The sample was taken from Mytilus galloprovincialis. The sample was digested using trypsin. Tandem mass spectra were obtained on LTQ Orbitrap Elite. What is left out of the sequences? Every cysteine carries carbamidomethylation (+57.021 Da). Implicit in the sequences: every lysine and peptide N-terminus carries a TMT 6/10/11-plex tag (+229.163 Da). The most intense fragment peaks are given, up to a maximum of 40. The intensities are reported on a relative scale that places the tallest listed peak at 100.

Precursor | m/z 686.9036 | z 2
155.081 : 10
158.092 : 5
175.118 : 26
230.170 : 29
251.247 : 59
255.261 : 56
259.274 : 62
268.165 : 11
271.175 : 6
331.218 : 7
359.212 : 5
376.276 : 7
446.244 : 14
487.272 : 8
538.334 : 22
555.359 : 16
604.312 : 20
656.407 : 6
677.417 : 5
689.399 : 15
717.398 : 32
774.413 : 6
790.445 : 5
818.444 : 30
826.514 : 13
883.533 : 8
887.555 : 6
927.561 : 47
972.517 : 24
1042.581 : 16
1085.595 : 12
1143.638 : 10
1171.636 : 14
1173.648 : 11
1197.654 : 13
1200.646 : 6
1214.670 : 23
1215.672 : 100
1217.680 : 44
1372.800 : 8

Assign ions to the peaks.
175.12 is y1; 555.36 is y5; 656.41 is y6; 826.51 is y8; 927.56 is y9; 1042.58 is y10; 331.22 is b1; 446.24 is b2; 604.31 is b4; 717.40 is b5; 818.44 is b6; 972.52 is b8; 1085.60 is b9; 158.09 is y1-NH3; 271.18 is y2-NH3; 538.33 is y5-NH3; 689.40 is a5; 790.45 is a6; 1372.80 is p; 268.17 is PGL internal; 230.17 is tag ion

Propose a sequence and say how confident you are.
TDTGLTPGLLR, probability 99%

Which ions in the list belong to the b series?
b1, b2, b4, b5, b6, b8 and b9.